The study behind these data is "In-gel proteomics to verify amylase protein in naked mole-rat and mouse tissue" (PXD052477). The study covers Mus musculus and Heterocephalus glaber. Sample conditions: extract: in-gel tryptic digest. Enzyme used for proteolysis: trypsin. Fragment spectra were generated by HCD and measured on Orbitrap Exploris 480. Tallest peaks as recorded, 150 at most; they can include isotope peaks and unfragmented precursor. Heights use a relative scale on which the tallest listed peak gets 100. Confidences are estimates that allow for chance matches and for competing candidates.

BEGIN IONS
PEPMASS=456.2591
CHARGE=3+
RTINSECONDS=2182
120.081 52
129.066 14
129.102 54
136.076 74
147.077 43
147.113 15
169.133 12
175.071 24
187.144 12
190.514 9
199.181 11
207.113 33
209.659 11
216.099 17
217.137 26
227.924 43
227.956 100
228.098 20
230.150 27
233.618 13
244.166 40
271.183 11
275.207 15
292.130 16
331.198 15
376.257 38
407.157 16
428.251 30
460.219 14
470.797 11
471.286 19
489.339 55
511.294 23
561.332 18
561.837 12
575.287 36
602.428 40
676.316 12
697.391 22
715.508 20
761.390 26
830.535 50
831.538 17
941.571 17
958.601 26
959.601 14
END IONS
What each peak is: 147.113 -> y1 | 275.207 -> y2 | 376.257 -> y3 | 489.339 -> y4 | 602.428 -> y5 | 715.508 -> y6 | 830.535 -> y7 | 958.601 -> y8 | 561.332 -> y9²⁺ | 175.071 -> b2 | 129.102 -> y1-H2O | 941.571 -> y8-NH3 | 470.797 -> y8-H2O²⁺ | 471.286 -> y8-NH3²⁺ | 228.098 -> b3-H2O | 147.077 -> a2 | 230.150 -> internal TK | 292.130 -> internal YQ | 407.157 -> internal YQD | 136.076 -> imm. Y | 561.837 -> y9²⁺ isotope | 831.538 -> y7 isotope | 959.601 -> y8 isotope
First choice: SSAYQDLLLTKK
Match confidence: near certain
PTMs: none | Theoretical neutral mass: 1365.7504 Da | Share of listed intensity explained: 52% | Backbone bonds with an ion: 10 of 11 | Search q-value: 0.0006 | Precursor neutral mass: 1365.755 Da | Order taken from the database: none
Further peaks fit a co-eluting peptide: IMNTFSVM[+15.9949]PSPK/3 at m/z 456.56, with 244.166 -> y2 | 331.198 -> y3 | 428.251 -> y4 | 460.219 -> b4 | 575.287 -> y5 | 761.390 -> y7